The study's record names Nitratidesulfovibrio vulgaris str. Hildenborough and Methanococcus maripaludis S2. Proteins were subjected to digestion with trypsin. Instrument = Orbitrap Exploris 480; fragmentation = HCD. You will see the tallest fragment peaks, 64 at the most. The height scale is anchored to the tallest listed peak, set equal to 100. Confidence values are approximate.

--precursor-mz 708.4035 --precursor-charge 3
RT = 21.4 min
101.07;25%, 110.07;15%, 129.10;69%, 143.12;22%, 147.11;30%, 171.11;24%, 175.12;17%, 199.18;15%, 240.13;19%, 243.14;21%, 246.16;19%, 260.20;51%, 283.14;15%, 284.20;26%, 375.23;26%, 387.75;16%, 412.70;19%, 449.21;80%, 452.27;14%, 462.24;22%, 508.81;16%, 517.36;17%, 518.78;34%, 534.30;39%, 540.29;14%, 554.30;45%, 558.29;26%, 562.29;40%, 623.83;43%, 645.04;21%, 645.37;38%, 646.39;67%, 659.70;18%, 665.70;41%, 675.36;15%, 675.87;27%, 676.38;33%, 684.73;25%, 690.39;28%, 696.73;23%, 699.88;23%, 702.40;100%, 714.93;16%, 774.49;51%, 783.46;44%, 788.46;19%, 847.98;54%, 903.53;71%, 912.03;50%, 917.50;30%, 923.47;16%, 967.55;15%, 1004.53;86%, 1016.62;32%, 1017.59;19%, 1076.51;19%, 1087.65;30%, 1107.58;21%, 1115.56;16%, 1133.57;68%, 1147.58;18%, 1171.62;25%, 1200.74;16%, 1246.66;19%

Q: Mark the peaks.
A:
147.11 → y1
646.39 → y5
774.49 → y6
387.75 → y6++
903.53 → y7
452.27 → y7++
1016.62 → y8
508.81 → y8++
1087.65 → y9
1200.74 → y10
714.93 → y12++
783.46 → y13++
847.98 → y14++
912.03 → y15++
684.73 → y17+++
558.29 → b5
412.70 → b7++
923.47 → b8
462.24 → b8++
518.78 → b9++
1107.58 → b10
554.30 → b10++
675.36 → b12++
129.10 → y1-H2O
967.55 → y16-NH3++
283.14 → b3-H2O
702.40 → precursor-H2O+++
243.14 → int(IE)
101.07 → Q immonium
110.07 → H immonium

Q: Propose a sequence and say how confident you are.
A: ATQKEHEVLAIEKELTRK (confident)
Likely co-fragmented peptide: GLLESEDVDAIKK (2+), giving b2 171.11, b3 284.20, y8 917.50, y9 1004.53, y10 1133.57, y11 1246.66